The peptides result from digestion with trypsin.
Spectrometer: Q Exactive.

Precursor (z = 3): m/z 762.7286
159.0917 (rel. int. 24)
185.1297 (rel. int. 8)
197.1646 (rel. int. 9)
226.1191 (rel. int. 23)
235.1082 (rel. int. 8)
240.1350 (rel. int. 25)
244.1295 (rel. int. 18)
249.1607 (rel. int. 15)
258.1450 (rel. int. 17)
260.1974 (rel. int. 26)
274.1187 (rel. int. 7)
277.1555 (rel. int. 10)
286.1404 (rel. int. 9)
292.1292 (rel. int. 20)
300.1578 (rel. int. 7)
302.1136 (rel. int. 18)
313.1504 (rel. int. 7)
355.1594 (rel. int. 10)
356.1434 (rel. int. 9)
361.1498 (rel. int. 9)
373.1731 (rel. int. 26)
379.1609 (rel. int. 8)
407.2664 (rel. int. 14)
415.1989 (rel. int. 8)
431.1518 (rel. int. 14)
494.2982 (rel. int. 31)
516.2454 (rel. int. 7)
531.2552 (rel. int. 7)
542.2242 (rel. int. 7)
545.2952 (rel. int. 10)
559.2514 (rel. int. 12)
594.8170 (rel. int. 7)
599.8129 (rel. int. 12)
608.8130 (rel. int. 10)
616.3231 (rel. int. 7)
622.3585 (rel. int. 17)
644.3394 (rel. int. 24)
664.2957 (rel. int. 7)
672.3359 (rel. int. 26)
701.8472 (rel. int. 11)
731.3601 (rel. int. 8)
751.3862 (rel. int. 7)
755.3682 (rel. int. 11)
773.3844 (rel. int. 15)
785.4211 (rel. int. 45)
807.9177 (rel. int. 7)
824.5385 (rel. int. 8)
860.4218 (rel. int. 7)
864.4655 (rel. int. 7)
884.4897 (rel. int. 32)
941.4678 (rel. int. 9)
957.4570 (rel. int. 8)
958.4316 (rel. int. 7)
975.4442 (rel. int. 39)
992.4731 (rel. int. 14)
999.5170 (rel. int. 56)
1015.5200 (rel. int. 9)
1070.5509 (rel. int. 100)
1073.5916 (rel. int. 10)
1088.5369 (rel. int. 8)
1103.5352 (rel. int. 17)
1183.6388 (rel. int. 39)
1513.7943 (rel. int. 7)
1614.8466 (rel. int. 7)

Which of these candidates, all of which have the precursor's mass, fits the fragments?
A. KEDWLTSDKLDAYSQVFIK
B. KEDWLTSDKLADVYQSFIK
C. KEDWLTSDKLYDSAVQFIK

B fits best. b and y ions that find a matching peak: 19 for A, 25 for B and 17 for C.

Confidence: near certain
Fragment matches:
159.0917  Imm-W
185.1297  internal-LA
235.1082  internal-SF
240.1350  b2-H2O
244.1295  internal-DK
258.1450  b2
260.1974  y2
274.1187  internal-DW-CO
286.1404  internal-ADV
292.1292  internal-YQ
300.1578  internal-LAD
302.1136  internal-DW
355.1594  b3-H2O
356.1434  b3-NH3
361.1498  internal-YQS-H2O
373.1731  b3
379.1609  internal-YQS
407.2664  y3
415.1989  internal-DWL
494.2982  y4
516.2454  internal-DWLT
531.2552  a4
542.2242  b4-NH3
559.2514  b4
599.8129  b10-H2O²⁺
608.8130  b10²⁺
622.3585  y5
644.3394  b11²⁺
672.3359  b5
701.8472  b12²⁺
751.3862  b13²⁺
755.3682  b6-H2O
773.3844  b6
785.4211  y6
807.9177  y14²⁺
860.4218  b7
864.4655  y15²⁺
884.4897  y7
975.4442  b8
999.5170  y8
1070.5509  y9
1103.5352  b9
1183.6388  y10
1513.7943  y13
1614.8466  y14